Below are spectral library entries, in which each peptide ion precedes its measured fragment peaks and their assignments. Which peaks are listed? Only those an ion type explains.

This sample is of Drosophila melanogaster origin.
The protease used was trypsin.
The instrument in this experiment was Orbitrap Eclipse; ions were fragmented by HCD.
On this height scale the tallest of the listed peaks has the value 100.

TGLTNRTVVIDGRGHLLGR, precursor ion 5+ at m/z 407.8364
159.076 [9] b_2;
175.119 [22] y_1;
232.140 [17] y_2;
289.175 [12] y_8+++;
345.224 [28] y_3;
372.198 [5] internal TNR;
424.745 [5] y_8-NH3++;
433.259 [100] y_8++;
458.307 [8] y_4;
490.772 [42] y_9++;
547.314 [48] y_10++;
554.988 [9] y_15+++;
588.670 [43] y_16+++;
596.848 [34] y_11++;
605.337 [10] b_12-H2O++;
643.349 [7] b_6;
652.389 [8] y_6;
696.901 [6] y_13++;
963.505 [5] y_9-NH3
Probability correct: 99%

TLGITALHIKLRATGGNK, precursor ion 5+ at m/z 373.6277
171.113 [10] internal LG;
173.092 [11] internal TA;
187.144 [100] a_2;
197.128 [7] b_2-H2O;
215.139 [53] b_2;
223.155 [44] internal LH-CO;
242.186 [3] internal IK;
244.129 [3] y_2-NH3;
251.150 [48] internal LH;
254.150 [14] b_3-H2O;
261.156 [4] y_2;
272.161 [58] b_3;
318.180 [4] y_3;
322.187 [22] internal ALH;
357.250 [14] a_4;
364.235 [6] internal LHI;
385.245 [5] b_4;
395.239 [3] b_8-H2O++;
398.907 [41] y_11+++;
408.738 [7] y_8++;
423.235 [5] internal TALH;
435.270 [3] internal ALHI;
436.601 [17] y_12+++;
460.280 [11] y_13+++;
460.614 [12] y_13+++ 13C;
464.272 [7] y_9-NH3++;
472.785 [26] y_9++;
493.963 [6] y_14+++;
520.814 [8] y_10-NH3++;
529.327 [44] y_10++;
547.283 [4] y_6;
589.346 [7] y_11-NH3++;
597.856 [27] y_11++;
654.397 [5] y_12++;
798.457 [12] y_8-H2O;
799.443 [22] y_8-NH3;
816.467 [20] y_8;
927.536 [8] y_9-NH3;
944.560 [24] y_9;
1057.643 [10] y_10
Probability correct: 99%

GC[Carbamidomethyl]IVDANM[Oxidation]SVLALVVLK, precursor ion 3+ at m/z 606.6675
147.113 [11] y_1;
190.064 [15] a_2;
218.059 [83] b_2;
260.197 [11] y_2;
284.197 [12] internal VLA;
298.213 [8] internal LAL;
331.143 [24] b_3;
359.266 [20] y_3;
371.225 [20] internal SVLA;
383.265 [12] internal ALVV;
397.281 [9] internal VLAL;
430.210 [7] b_4;
448.149 [12] internal DANM[Oxidation];
458.332 [14] y_4;
571.417 [23] y_5;
628.379 [8] y_12-H2O++;
642.453 [43] y_6;
730.318 [12] b_7;
755.537 [100] y_7;
854.604 [18] y_8;
941.635 [35] y_9
Probability correct: 99%

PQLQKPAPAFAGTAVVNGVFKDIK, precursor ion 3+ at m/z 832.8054
212.103 [29] internal AGT-H2O;
226.119 [100] b_2;
230.114 [25] internal AGT;
240.134 [74] internal APA;
260.197 [64] y_2;
339.202 [41] b_3;
467.262 [36] b_4;
484.252 [51] internal PAPAF;
503.321 [20] y_4;
595.355 [26] b_5;
603.833 [20] b_12++;
645.353 [27] b_13-H2O++;
650.387 [30] y_5;
680.871 [29] b_14-H2O++;
763.443 [19] b_7;
806.474 [27] y_7;
920.518 [56] y_8;
951.523 [26] y_19++;
1015.564 [41] y_20++;
1019.588 [96] y_9;
1078.594 [22] b_10;
1118.655 [57] y_10;
1189.695 [34] y_11;
1347.755 [42] y_13
Probability correct: 99%